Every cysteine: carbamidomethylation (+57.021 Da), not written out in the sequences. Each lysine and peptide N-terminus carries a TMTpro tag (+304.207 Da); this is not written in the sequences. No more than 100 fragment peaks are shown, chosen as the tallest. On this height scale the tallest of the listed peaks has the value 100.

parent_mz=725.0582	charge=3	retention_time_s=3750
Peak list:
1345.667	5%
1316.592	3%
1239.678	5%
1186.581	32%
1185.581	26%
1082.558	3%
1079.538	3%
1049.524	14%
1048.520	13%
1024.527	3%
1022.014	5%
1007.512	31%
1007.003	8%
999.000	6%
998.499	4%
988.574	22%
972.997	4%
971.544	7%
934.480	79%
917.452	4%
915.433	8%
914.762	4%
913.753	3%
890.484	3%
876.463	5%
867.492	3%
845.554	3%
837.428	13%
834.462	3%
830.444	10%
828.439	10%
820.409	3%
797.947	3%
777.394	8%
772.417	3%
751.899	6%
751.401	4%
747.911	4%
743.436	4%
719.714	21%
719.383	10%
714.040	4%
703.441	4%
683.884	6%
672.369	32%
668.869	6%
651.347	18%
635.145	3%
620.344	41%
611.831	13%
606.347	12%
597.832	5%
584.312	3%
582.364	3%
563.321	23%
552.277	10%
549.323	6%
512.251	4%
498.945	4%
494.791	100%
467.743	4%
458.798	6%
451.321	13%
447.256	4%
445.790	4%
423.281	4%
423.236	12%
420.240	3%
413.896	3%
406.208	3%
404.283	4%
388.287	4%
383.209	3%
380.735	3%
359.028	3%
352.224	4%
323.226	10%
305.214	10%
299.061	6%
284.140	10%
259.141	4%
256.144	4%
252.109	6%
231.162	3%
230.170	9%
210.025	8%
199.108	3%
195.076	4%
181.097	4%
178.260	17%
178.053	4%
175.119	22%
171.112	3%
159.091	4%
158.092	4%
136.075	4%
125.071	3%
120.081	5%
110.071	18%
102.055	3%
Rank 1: RLEGIDHNPWVEFTR
Estimated confidence: almost certain
Alternatives: none in contention
Mods: only the fixed ones
Formula: C92[13C]7H150N26[15N]2O27
Calculated mass: 2172.1401 Da
Intensity explained: 63%
Protein match: Kynurenine--oxoglutarate transaminase 1 (Kyat1, Q8BTY1)
Protein positions: 9-23
Observed mass: 2172.153 Da
Order not shown by the fragments: L2-E3, I5-D6, F13-T14
Peak identities:
y(1) +R: 175.12
y(3) +FT: 423.24
y(4) +E: 552.28
y(5) +V: 651.35
y(6) +W: 837.43
y(7) +P: 934.48
y(7)++: 467.74
y(8) +N: 1048.52
y(9) +H: 1185.58
b(1)++ +R: 231.16
b(3) +LE: 703.44
b(3)++: 352.22
b(4)++ +G: 380.74
b(6) +ID: 988.57
b(6)++: 494.79
b(7)++ +H: 563.32
b(8) +N: 1239.68
b(8)++: 620.34
b(9)++ +P: 668.87
y(1)-NH3: 158.09
y(2)-NH3: 259.14
y(3)-NH3: 406.21
y(7)-NH3: 917.45
b(4)-NH3: 743.44
b(6)-NH3: 971.54
b(8)-NH3++: 611.83
precursor-NH3+++: 719.38
internal GI: 171.11
internal HN: 252.11
internal PW-CO: 256.14
internal PW: 284.14
internal PWV: 383.21
internal PWVE: 512.25
imm E: 102.06
imm H: 110.07
imm F: 120.08
imm W: 159.09
cleaved tag: 305.21
precursor-NH3+++ isotope: 719.71
y(8) isotope: 1049.52
y(9) isotope: 1186.58

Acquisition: Sampled organism(s): Mus musculus. Proteolysis was carried out with trypsin. The mass spectrometer used was Orbitrap Fusion Lumos, with HCD as the fragmentation method.